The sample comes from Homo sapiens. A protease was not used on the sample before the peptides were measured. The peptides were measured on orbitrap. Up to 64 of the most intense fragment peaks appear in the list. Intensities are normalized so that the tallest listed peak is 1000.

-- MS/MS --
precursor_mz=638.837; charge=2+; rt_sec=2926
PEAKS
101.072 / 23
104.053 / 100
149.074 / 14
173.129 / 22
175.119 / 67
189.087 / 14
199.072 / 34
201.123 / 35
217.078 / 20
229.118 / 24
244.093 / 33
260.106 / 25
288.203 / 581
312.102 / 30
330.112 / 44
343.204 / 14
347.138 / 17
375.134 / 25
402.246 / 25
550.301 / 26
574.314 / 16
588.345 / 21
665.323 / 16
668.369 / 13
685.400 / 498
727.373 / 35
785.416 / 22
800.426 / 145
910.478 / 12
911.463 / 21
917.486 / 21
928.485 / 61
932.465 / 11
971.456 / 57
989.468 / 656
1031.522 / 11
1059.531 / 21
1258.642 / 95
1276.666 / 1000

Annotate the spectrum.
101.07: imm Q
175.12: y1
201.12: a2
229.12: b2
288.20: y2
550.30: y4
574.31: y9^2
665.32: y5
727.37: b6
932.47: y7-17
971.46: b8-18
989.47: b8
1031.52: y8-17
1276.67: precursor

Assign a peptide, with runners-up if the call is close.
EVVQRDFDLR [0.99]

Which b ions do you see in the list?
b2, b6 and b8.

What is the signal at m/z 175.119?
m/z: 175.119 | Ion: y1 | Description: the last residue (R), charge 1+

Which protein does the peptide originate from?
Melanophilin (MLPH, Q9BV36), residues 20 to 29.